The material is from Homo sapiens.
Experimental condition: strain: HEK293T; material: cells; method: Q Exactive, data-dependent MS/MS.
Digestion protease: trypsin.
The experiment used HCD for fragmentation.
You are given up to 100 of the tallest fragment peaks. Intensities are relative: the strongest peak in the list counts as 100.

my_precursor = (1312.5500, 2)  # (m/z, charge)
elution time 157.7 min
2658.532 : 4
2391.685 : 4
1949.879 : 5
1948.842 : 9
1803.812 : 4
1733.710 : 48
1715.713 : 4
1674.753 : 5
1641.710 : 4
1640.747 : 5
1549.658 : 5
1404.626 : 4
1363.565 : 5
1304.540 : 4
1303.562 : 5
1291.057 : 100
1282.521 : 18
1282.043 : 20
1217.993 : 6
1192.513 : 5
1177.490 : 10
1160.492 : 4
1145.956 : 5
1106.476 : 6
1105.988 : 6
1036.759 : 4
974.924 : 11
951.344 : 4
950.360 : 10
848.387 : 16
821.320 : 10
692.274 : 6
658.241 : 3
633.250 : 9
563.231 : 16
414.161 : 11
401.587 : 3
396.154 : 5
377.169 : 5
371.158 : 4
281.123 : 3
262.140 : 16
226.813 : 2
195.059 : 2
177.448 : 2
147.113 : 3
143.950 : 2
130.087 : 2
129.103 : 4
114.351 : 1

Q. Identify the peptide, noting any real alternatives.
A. [+43.0058]-PTGDFDSKPSWADQVEEEGEDDK
Confidence: secure
Other candidates: none

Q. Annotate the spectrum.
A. 1733.710 y15, 262.140 y2, 563.231 y5, 974.924 y17^2+, 414.161 b4, 950.360 y8, 821.320 y7, 1177.490 y10, 1948.842 y17, 1105.988 y19^2+, 692.274 y6, 1363.565 y12, 377.169 y3, 1674.753 b15, 1549.658 y13, 1303.562 precursor-H2O^2+, 396.154 b4-H2O, 1715.713 y15-H2O, 1803.812 b16, 129.103 y1-H2O, 281.123 b3-H2O, 147.113 y1, 658.241 b6-H2O, 130.087 y1-NH3

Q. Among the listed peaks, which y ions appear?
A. y1, y2, y3, y5, y6, y7, y8, y10, y12, y13, y15, y17 and y19.

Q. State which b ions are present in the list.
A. b4, b15 and b16.

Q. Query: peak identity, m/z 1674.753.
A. You are looking at b15 at m/z 1674.753, which corresponds to the first 15 residues (PTGDFDSKPSWADQV), charge 1+.

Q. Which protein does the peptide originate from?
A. Eukaryotic translation initiation factor 3 subunit G (EIF3G, O75821), residues 2 to 24.